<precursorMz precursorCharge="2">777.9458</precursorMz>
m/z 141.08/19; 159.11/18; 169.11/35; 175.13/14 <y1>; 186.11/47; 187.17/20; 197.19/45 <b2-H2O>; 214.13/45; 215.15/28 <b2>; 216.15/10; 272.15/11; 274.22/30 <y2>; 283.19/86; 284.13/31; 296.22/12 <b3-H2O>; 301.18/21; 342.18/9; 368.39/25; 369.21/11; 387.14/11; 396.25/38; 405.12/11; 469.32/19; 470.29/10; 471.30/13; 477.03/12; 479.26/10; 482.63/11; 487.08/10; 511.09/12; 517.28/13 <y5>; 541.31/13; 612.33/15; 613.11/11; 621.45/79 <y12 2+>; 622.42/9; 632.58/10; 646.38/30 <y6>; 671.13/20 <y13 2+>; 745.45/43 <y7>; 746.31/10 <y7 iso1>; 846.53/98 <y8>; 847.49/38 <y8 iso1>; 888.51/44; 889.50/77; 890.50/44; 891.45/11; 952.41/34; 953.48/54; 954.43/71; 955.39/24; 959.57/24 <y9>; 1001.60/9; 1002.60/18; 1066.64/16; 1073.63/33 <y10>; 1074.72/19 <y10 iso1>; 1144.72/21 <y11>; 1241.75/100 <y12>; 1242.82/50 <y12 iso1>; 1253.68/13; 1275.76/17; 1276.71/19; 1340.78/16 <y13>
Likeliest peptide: LTVPANITVEATAVR
Posterior probability: 99%
Elemental formula: C68H119N19O22
Theoretical neutral mass: 1553.8777 Da
Share of listed intensity explained: 41%
Species: Ruminiclostridium cellulolyticum
Neutral mass: 1553.877 Da

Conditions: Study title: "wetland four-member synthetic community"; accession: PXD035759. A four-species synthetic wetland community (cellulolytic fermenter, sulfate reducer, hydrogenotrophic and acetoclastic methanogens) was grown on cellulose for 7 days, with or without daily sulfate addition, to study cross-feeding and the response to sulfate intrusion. Recorded for this sample: organism: Ruminiclostridium cellulolyticum + Desulfovibrio vulgaris + Methanospirillum hungatei + Methanosaeta concilii; strain: H10 + Hildenborough + JF-1 + GP6; material: cells (quad-culture cell pellet); medium: modified VM medium with 10 g/L cellulose. The peptides result from digestion with trypsin. Fragmentation: HCD; instrument: LTQ Orbitrap Elite. MS2 resolution: low (0.5 m/z tolerance).